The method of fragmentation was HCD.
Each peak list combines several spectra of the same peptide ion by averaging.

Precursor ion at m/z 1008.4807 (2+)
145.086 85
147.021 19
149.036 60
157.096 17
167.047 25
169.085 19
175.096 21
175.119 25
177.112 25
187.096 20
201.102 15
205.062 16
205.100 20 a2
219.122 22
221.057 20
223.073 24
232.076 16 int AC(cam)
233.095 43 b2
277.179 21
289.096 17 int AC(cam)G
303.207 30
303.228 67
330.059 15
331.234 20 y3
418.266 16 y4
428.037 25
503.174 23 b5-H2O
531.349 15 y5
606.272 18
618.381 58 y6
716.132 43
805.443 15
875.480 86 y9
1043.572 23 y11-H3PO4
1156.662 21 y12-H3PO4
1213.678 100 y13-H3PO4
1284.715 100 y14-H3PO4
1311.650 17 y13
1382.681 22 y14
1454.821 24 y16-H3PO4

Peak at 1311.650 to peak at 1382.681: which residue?
The interval measures 71.031 and matches alanine (A), residue mass 71.037.

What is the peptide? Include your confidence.
TMAC(cam)GIAGLS(ph)VAADSLSAIK [99%]

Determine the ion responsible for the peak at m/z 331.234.
The peak at m/z 331.234 comes from y3, that is, the last 3 residues (AIK), charge 1+.